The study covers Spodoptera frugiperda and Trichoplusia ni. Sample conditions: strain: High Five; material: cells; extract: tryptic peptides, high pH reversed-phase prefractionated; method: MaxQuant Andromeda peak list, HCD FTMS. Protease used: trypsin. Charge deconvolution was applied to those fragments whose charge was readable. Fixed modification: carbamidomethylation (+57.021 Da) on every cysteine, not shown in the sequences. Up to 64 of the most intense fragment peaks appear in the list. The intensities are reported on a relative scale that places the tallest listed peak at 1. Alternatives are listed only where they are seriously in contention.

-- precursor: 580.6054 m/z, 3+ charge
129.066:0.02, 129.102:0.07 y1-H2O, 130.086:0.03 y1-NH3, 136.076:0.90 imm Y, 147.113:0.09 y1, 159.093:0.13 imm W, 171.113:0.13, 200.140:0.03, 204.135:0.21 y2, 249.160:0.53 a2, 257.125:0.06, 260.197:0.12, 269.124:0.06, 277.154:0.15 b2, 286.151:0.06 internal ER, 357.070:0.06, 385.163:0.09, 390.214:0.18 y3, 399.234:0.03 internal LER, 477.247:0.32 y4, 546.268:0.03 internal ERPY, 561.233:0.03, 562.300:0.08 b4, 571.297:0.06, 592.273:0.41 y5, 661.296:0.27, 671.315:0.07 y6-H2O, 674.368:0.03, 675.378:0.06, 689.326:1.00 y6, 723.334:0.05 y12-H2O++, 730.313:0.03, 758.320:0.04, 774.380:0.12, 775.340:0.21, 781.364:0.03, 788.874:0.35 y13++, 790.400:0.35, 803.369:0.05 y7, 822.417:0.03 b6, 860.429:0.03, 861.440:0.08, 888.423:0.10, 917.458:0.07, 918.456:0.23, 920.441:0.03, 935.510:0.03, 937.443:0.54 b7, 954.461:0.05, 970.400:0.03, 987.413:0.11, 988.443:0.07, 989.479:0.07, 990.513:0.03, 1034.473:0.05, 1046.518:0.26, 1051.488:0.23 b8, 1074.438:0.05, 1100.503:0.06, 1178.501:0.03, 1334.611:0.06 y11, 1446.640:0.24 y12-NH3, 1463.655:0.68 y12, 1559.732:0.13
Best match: YLERPYDNPN(+0.98)SWGK, probability 99%
Monoisotopic mass: 1738.7951 Da
Error: -0.4 ppm
Matched intensity: 66%
Observed mass: 1738.794 Da
Order taken from the database: P5-Y6